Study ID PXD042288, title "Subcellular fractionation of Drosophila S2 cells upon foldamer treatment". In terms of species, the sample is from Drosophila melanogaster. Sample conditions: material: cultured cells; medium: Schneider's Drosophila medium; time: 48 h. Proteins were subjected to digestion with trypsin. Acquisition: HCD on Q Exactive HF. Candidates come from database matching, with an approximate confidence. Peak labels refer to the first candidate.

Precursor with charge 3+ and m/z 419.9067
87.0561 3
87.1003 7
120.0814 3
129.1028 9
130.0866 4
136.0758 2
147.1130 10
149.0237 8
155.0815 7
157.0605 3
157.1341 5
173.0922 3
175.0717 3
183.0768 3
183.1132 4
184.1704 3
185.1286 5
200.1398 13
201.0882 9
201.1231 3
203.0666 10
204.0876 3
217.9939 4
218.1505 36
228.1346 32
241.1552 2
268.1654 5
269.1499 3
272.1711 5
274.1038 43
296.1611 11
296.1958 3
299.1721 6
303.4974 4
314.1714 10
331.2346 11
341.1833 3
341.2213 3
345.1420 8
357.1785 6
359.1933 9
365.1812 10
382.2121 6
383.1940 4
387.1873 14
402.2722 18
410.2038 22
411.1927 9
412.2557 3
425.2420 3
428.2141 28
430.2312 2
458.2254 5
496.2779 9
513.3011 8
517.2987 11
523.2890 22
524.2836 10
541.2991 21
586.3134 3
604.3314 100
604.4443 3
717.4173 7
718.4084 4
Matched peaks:
- immonium N, 87.0561
- y1-H2O, 129.1028
- y1-NH3, 130.0866
- y1, 147.1130
- internal AL-CO, 157.1341
- a2, 173.0922
- internal SD-CO, 175.0717
- b2-H2O, 183.0768
- internal AL, 185.1286
- y2-H2O, 200.1398
- b2, 201.0882
- y2-NH3, 201.1231
- internal SD, 203.0666
- y2, 218.1505
- internal LN, 228.1346
- internal SDA, 274.1038
- b3-H2O, 296.1611
- internal ALN, 299.1721
- b3, 314.1714
- y3, 331.2346
- internal LNL, 341.2213
- internal ISDA, 387.1873
- y4, 402.2722
- b4-H2O, 410.2038
- b4-NH3, 411.1927
- internal ALNL, 412.2557
- b4, 428.2141
- a5, 513.3011
- y5, 517.2987
- b5-H2O, 523.2890
- b5, 541.2991
- y6, 604.3314
- y7, 717.4173
Possible identities:
  EALNLISDAIAK (prob. 99%)
Calculated mass: 1256.6976 Da; Precursor mass error: +0.5 ppm; Backbone bonds with an ion: 10 of 11; Source protein: Enolase (Eno, P15007); Precursor neutral mass: 1256.698 Da; Order not fixed by the main ion series: E1-A2